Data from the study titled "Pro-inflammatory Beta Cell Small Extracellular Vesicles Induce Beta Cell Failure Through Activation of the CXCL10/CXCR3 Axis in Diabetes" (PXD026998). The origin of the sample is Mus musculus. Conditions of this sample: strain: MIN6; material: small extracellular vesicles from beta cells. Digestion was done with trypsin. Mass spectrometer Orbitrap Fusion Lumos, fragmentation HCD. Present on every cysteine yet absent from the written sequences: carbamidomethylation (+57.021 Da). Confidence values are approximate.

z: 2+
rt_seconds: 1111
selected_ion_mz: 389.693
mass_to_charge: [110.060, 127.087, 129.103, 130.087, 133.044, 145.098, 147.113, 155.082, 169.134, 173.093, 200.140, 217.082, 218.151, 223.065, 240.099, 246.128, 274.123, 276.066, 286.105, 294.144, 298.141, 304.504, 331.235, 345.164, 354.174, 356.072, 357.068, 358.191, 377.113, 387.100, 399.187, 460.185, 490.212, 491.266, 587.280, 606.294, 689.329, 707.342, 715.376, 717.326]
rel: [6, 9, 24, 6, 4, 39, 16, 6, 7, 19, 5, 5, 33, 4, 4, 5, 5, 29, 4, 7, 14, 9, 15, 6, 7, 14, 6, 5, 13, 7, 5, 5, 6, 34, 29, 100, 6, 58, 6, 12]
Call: ATDCIAK, 99%
Chemical formula: C31H55N9O12S
Calculated mass: 777.3691 Da
Cleavages seen: 6 of 6
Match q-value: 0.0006
Precursor neutral mass: 777.371 Da
Peptide ends: one end was not made by the enzyme
Residues the ladder does not order: none
Fragment ions: 129.103 is y1-18, 130.087 is y1-17, 133.044 is immonium C(cam), 145.098 is a2, 147.113 is y1, 155.082 is b2-18, 173.093 is b2, 200.140 is y2-18, 217.082 is internal-TD, 218.151 is y2, 246.128 is internal-CI-28, 274.123 is internal-CI, 276.066 is internal-DC, 331.235 is y3, 354.174 is y6(2+), 377.113 is internal-TDC, 460.185 is internal-DCIA, 491.266 is y4, 606.294 is y5, 689.329 is y6-18, 707.342 is y6